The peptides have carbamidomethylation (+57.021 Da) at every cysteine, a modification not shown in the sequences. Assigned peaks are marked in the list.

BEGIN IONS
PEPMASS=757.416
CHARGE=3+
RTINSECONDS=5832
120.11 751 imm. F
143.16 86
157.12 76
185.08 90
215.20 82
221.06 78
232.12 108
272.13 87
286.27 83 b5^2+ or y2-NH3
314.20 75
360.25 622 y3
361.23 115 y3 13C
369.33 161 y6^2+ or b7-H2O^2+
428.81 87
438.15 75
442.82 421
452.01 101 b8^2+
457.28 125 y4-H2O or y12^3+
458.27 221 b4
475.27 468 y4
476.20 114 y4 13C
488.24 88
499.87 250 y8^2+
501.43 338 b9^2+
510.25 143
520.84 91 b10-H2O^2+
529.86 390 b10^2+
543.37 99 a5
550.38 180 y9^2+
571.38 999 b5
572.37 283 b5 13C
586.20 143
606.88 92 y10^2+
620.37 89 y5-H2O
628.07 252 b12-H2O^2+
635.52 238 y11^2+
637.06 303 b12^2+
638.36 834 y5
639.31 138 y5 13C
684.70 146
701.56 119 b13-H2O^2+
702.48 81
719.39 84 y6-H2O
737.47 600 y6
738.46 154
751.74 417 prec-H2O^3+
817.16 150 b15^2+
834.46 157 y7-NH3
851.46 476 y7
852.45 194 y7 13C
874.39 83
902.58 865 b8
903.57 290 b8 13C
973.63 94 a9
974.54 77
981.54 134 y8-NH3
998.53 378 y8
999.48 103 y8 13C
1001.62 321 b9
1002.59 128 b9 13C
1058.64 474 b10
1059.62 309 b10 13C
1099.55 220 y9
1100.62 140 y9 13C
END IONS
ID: RSTILPSFVGLTFNVYN[Deamidated]GRK
Confidence: very likely, 90%
Modified residues: deamidation on N17; Chemical formula: C104H164N28O29; Calculated mass: 2269.2219 Da; Matched intensity: 86%; Order not fixed by the main ion series: R1-I4, P6-F8, G18-K20

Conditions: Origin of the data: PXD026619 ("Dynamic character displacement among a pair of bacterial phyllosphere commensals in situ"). Species in the dataset: Rhizobium sp. Leaf68 and Sphingomonas sp. Leaf257. Digestion of the proteins employed trypsin. Recorded with HCD fragmentation (instrument: Orbitrap Fusion). Low-resolution MS/MS; allow 0.5 m/z on fragment masses.